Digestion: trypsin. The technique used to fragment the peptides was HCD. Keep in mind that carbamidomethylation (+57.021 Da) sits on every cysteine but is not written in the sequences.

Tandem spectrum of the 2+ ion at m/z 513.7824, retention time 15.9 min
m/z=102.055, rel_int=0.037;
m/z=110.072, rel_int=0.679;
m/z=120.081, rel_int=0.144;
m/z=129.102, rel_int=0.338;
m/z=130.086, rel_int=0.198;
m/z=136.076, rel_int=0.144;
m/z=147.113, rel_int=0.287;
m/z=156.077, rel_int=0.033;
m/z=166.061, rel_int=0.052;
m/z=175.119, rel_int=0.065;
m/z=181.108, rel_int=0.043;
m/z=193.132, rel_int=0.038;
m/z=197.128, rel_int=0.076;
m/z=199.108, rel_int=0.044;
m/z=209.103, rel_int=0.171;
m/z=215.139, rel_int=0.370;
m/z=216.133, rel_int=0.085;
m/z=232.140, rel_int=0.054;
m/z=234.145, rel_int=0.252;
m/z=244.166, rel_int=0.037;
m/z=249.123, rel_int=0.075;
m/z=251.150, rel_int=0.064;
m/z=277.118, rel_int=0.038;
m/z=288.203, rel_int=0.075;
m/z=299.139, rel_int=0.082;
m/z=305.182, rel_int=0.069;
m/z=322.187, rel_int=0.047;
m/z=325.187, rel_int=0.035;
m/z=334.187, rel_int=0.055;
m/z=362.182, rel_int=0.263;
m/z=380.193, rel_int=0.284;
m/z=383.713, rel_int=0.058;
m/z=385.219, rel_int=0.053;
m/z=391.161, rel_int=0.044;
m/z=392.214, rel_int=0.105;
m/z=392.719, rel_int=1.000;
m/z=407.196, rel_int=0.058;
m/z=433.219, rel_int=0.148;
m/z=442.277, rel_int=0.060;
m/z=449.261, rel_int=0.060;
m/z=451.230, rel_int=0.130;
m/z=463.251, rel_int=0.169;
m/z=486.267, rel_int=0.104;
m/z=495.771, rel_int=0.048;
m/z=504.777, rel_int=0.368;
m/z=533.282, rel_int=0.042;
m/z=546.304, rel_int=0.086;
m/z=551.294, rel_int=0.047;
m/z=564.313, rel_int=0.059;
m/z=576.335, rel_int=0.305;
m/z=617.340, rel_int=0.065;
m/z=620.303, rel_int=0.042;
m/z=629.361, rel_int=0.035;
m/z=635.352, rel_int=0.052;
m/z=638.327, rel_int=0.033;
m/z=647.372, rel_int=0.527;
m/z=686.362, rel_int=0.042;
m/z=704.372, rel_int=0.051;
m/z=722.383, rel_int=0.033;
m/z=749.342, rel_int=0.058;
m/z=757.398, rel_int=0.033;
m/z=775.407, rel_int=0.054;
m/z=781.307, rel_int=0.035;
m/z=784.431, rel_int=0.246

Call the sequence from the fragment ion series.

Neutral precursor mass: 1025.550 Da, from m/z 513.7824 at charge 2+.

y ladder, starting at 19.018 for water plus a proton, read from the C-terminus:
y1 147.113: +128.095 = K
y2 234.145: +87.032 = S
y3 305.182: +71.037 = A
y4 392.214: +87.032 = S
y5 463.251: +71.037 = A
y6 576.335: +113.084 = L/I
y7 647.372: +71.037 = A
y8 784.431: +137.059 = H
How far from the last y ion to MH+? 242.13 = a gap that fits E + L/I, or K + N (order open)

Start at 1.007 (a proton) and follow the b series from the N-terminus:
b? 380.193: +379.186 = an open gap
b? 451.230: +71.037 = A
b? 564.313: +113.083 = L/I
b? 635.352: +71.039 = A
b? 722.383: +87.031 = S
Taking water and the last b ion from MH+ leaves 286.16 = an open gap

Putting the steps together: <gap 242.13>HALASASK. This is not a full sequence. L stands for leucine or isoleucine, which have the same mass.

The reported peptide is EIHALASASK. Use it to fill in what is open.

EI weighs 242.127, for the gap of 242.13.
Calculated mass 1025.551 Da; observed 1025.550 Da.

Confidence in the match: 99%
Fragment ions: 102.055 -> a1, 110.072 -> immonium H, 129.102 -> y1-H2O, 130.086 -> y1-NH3, 147.113 -> y1, 181.108 -> HA-CO internal, 209.103 -> HA internal, 215.139 -> a2, 216.133 -> y2-H2O, 234.145 -> y2, 251.150 -> IH internal, 305.182 -> y3, 322.187 -> IHA internal, 362.182 -> b3-H2O, 380.193 -> b3, 383.713 -> y8-H2O^2+, 392.214 -> y4, 392.719 -> y8^2+, 433.219 -> b4-H2O, 449.261 -> y9^2+, 451.230 -> b4, 463.251 -> y5, 504.777 -> parent-H2O^2+, 546.304 -> b5-H2O, 564.313 -> b5, 576.335 -> y6, 617.340 -> b6-H2O, 629.361 -> y7-H2O, 635.352 -> b6, 647.372 -> y7, 704.372 -> b7-H2O, 722.383 -> b7, 775.407 -> b8-H2O, 784.431 -> y8